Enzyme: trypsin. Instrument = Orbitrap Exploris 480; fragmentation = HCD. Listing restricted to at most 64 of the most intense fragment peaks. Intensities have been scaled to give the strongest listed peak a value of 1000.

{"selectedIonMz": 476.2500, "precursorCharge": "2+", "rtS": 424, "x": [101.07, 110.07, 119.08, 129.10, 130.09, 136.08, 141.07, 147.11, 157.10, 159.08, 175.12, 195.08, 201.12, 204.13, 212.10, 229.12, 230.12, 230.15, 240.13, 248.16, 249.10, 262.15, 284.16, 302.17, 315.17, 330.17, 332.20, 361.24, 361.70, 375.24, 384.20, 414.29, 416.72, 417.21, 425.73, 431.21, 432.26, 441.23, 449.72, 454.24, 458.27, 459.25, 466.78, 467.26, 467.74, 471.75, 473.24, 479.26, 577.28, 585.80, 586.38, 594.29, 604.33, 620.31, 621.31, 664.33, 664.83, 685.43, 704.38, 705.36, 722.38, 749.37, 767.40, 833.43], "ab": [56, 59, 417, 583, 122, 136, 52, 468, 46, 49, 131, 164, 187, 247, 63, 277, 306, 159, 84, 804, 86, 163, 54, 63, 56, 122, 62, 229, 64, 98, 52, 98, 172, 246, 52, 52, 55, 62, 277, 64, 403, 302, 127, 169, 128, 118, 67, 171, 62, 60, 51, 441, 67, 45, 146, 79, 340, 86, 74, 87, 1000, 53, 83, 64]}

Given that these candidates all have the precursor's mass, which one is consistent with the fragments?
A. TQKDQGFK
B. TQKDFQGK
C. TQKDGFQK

Candidate B.

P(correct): 0.99
Ions assigned: y1 at 147.11; y2 at 204.13; y3 at 332.20; y4 at 479.26; y4^2 at 240.13; y5 at 594.29; y6 at 722.38; y6^2 at 361.70; y7^2 at 425.73; b2 at 230.12; b4 at 473.24; b5 at 620.31; y1-H2O at 129.10; y1-NH3 at 130.09; y3-NH3 at 315.17; y6-H2O at 704.38; y6-NH3 at 705.36; y7-NH3 at 833.43; y7-H2O^2 at 416.72; y7-NH3^2 at 417.21; b2-H2O at 212.10; prec-NH3^2 at 467.74; immonium Q at 101.07